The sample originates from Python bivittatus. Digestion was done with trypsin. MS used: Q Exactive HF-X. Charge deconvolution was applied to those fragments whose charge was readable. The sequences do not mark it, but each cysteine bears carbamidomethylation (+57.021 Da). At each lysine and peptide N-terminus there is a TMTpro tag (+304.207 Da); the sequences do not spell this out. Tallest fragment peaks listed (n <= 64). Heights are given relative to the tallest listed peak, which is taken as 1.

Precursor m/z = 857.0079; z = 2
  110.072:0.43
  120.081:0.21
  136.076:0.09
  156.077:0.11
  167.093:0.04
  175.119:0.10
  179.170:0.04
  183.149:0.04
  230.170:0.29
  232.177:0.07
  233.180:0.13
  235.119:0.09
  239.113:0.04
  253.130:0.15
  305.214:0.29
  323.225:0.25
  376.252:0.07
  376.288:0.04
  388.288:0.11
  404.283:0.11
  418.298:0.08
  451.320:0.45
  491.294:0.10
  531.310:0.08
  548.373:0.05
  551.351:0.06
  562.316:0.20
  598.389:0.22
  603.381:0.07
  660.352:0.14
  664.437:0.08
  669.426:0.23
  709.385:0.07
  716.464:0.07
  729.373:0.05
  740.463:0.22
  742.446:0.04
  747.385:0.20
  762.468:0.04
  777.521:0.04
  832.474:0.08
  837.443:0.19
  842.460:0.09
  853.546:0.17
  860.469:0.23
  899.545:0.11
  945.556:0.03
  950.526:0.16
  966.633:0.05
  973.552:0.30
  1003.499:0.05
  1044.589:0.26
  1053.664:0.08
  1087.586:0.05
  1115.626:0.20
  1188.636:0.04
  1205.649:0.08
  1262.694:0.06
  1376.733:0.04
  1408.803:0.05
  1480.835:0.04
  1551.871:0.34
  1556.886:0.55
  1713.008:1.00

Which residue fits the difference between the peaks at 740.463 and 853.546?
Gap: 113.083 | Match: leucine or isoleucine (L/I) | Residue mass: 113.084

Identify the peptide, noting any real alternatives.
1. PEESILAAFK, probability 0.99

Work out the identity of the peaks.
1713.008 is prec, 451.320 is y1, 973.552 is b6, 305.214 is whole tag, 1044.589 is b7, 669.426 is y3, 860.469 is b5, 598.389 is y2, 740.463 is y4, 120.081 is immonium F, 747.385 is b4, 1115.626 is b8, 853.546 is y5, 660.352 is b3, 842.460 is b5-H2O, 531.310 is b2, 1053.664 is y7, 832.474 is a5, 1262.694 is b9, 966.633 is y6, 729.373 is b4-H2O, 945.556 is a6

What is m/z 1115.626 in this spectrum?
Assignment for m/z 1115.626: b8, i.e. the first 8 residues (PEESILAA), charge 1+.

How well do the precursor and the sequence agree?
The m/z should be 857.0076 in theory, so the error is +0.4 ppm.